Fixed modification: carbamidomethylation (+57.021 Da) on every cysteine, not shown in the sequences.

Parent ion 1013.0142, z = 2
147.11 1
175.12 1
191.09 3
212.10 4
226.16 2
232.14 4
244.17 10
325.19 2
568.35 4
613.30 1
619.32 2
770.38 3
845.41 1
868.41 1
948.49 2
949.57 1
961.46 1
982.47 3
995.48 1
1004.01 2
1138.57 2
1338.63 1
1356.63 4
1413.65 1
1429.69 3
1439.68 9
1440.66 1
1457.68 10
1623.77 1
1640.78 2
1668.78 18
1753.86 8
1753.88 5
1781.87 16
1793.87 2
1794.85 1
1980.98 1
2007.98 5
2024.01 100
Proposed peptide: LGYERPEHGVSMTPNIPK (prob. 0.99)
Modifications: none; Bond coverage: 10 of 17; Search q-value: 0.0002; Protein's organism: Streptomyces rimosus; Precursor neutral mass: 2024.014 Da; Order taken from the database: L1-R5, P6-E7, G9-V10, P14-N15
Annotated peaks:
147.11	y1
226.16	y2-H2O
244.17	y2
325.19	internal PNI
568.35	y5
613.30	b11 2+
619.32	b5
845.41	b7
982.47	b8
1004.01	precursor-H2O 2+
1138.57	b10
1338.63	b12-H2O
1356.63	b12
1429.69	a13
1439.68	b13-H2O
1440.66	b13-NH3
1457.68	b13
1640.78	a15
1668.78	b15
1753.86	a16
1781.87	b16

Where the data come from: Organism of origin: Streptomyces rimosus subsp. rimosus. Digestion of the proteins employed trypsin. Analysis was carried out on Q Exactive HF. Fragment peaks have been charge-reduced to 1+ wherever their charge could be determined.